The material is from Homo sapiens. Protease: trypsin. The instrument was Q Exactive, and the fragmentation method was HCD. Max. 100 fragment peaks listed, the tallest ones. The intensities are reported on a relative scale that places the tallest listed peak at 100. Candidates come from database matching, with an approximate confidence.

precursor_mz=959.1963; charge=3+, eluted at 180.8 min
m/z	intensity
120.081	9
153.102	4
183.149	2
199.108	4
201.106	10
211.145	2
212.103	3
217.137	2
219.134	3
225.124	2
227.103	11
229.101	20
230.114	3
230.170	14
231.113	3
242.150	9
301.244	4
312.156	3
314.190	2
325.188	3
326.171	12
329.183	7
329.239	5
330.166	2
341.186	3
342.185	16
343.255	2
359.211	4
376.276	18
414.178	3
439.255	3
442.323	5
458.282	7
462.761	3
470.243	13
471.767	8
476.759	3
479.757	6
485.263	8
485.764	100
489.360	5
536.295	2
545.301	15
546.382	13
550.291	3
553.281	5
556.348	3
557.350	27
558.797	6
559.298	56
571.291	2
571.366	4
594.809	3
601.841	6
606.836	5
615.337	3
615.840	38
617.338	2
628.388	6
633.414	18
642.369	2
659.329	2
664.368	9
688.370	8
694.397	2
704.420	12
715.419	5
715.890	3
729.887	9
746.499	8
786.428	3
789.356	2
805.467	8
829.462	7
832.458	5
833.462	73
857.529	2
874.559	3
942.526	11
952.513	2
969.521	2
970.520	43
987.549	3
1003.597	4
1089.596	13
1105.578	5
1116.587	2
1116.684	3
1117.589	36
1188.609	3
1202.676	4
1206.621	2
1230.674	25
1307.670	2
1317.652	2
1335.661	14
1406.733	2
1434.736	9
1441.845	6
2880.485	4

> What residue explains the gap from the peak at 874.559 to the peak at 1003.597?
A residue mass of 129.043, that of glutamate (E), matches the observed gap of 129.038.

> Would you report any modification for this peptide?
Yes, it is modified: a TMT 6/10/11-plex tag on the N-terminus and a TMT 6/10/11-plex tag on K22.

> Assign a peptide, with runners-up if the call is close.
[TMT6plex]-LDLGSNEFTEVPEVLEQLSGLK[TMT6plex]
Assignment confidence: almost certain
Close rivals: -

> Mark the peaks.
ion	m/z
imm F	120.081
whole tag	230.170
b1	343.255
y1	376.276
b2	458.282
y2	489.360
y3	546.382
b3	571.366
b4	628.388
y4	633.414
b5	715.419
y5	746.499
b6	829.462
y6-NH3	857.529
y6	874.559
y7	1003.597
b8	1105.578
y8	1116.684
b9-H2O	1188.609
b9	1206.621
a10	1307.670
b10-H2O	1317.652
b10	1335.661
a11	1406.733
b11	1434.736
y11	1441.845